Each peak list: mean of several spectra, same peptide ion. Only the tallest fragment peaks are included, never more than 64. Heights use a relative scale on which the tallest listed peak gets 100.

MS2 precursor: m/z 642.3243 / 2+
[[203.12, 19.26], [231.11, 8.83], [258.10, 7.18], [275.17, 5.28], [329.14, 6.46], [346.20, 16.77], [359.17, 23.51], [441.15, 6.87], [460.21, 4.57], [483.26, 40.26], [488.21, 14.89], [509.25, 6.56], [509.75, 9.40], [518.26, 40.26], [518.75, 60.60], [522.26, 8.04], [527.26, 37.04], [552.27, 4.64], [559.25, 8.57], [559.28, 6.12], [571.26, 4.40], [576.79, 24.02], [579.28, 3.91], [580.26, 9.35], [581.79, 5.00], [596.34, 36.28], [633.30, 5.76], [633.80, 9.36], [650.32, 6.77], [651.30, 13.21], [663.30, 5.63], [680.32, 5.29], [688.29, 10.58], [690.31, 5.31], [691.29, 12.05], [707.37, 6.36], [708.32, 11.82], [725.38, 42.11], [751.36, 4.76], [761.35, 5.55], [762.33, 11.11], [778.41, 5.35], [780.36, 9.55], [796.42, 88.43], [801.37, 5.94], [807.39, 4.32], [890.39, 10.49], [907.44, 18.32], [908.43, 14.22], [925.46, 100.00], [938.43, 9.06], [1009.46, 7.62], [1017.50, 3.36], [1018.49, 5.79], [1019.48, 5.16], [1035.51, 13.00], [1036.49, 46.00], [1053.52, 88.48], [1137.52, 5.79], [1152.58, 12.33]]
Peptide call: MVQEAELHAQK (very strong)
Elemental formula: C54H90N16O18S
Monoisotopic mass: 1282.6340 Da
Fragment assignments: y8 at 925.46, y9 at 1053.52, y7 at 796.42, y9-17^2 at 518.75, y9-17 at 1036.49, y6 at 725.38, y4 at 483.26, y9-18^2 at 518.26, y9^2 at 527.26, y5 at 596.34, y10^2 at 576.79, b3 at 359.17, a2 at 203.12, y8-18 at 907.44, y3 at 346.20, b4 at 488.21, y8-17 at 908.43, y9-18 at 1035.51, y10 at 1152.58, b6 at 688.29, parent-17^2 at 633.80, b8 at 938.43, b2 at 231.11, b5 at 559.25, b9 at 1009.46, QE internal at 258.10, QEA internal at 329.14, y6-18 at 707.37, b7 at 801.37, b10 at 1137.52, parent-18^2 at 633.30, y7-18 at 778.41, y2 at 275.17, a4 at 460.21

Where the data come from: The material is from Zea mays. Dissociation method: CID.